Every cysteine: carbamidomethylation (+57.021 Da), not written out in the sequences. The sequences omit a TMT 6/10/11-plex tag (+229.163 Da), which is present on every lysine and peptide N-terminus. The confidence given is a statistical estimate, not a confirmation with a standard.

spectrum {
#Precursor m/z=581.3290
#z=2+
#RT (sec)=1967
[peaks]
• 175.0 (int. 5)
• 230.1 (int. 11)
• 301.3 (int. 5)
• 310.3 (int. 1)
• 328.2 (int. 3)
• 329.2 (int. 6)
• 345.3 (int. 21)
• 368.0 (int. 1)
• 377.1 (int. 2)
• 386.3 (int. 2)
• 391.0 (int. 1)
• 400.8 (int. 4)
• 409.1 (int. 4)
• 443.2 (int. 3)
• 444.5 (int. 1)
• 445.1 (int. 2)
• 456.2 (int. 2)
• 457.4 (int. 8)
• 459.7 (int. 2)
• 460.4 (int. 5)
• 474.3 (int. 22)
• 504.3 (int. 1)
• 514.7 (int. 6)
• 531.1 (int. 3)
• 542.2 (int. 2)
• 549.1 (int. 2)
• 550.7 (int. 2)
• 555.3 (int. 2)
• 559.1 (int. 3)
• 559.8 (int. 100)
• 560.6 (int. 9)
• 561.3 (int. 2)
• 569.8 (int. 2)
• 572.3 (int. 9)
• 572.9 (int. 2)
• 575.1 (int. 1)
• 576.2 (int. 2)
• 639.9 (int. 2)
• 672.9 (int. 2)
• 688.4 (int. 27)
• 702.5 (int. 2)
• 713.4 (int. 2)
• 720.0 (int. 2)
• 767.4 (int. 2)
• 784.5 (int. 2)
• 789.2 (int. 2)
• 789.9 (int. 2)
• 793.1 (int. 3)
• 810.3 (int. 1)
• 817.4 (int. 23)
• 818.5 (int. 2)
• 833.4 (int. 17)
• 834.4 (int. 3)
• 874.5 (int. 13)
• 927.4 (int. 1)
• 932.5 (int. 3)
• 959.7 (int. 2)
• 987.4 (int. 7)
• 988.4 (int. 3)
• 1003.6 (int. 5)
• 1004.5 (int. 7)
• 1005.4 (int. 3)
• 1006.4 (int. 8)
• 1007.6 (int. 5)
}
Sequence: VMVEEGLR, very strong
Mass error: +0.7 ppm
Cleavages seen: 6 of 7
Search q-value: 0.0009
Organism: Mus musculus
Ions assigned:
175.0	y1
301.3	a1
328.2	y3-NH3
329.2	b1
345.3	y3
457.4	y4-NH3
460.4	b2
474.3	y4
572.3	precursor-H2O(2+)
688.4	b4
702.5	y6
817.4	b5
818.5	b5 isotope
833.4	y7
834.4	y7 isotope
874.5	b6
987.4	b7
988.4	b7 isotope

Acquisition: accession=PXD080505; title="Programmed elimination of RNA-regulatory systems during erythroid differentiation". Species listed for the study: Homo sapiens and Mus musculus. Proteolysis was carried out with trypsin. Fragmentation = CID. Fragment masses are of low resolution, good to about 0.5 m/z.